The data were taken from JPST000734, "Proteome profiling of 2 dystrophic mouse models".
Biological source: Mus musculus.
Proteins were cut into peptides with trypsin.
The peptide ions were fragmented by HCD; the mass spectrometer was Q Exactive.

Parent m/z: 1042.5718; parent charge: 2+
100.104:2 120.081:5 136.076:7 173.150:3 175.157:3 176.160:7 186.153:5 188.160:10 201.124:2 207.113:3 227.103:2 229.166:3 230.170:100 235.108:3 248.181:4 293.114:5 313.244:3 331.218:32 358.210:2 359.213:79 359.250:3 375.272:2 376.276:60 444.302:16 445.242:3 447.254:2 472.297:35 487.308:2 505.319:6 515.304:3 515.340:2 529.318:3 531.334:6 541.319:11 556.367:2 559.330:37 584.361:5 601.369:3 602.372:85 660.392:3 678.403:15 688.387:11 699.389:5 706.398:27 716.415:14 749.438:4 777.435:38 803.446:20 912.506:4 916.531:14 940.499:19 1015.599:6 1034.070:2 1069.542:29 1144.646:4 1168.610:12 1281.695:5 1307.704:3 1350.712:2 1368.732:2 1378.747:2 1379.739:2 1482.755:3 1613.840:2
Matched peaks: y1 +K(tmt) (376.276) | y2 +E (505.319) | y3 +P (602.372) | y4 +N (716.415) | y5 +S (803.446) | y6 +L (916.531) | y7 +V (1015.599) | y8 +E (1144.646) | y9 +Y (1307.704) | y10 +A (1378.747) | b1 +(tmt)-E (359.213) | b2 +I (472.297) | b3 +S (559.330) | b4 +F (706.398) | b5 +A (777.435) | b6 +Y (940.499) | b7 +E (1069.542) | b8 +V (1168.610) | b9 +L (1281.695) | b10 +S (1368.732) | y1-NH3 (359.250) | y2-H2O (487.308) | y3-H2O (584.361) | y4-NH3 (699.389) | b3-H2O (541.319) | b4-H2O (688.387) | b10-H2O (1350.712) | a1 (331.218) | a2 (444.302) | a3 (531.334) | a4 (678.403) | a5 (749.438) | a6 (912.506) | int IS (201.124) | int SF-CO (207.113) | int PE (227.103) | int SF (235.108) | int YE (293.114) | imm F (120.081) | imm Y (136.076) | cleaved tag (230.170) | y10 M+1 (1379.739)
Candidate: (tmt)-EISFAYEVLSNPEK(tmt)
Confidence: 99%
Close rivals: n/a
Monoisotopic mass: 2083.1243 Da
Intensity explained: 91%
Backbone bonds with an ion: 13 of 13
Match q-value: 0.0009
Order not shown by the fragments: none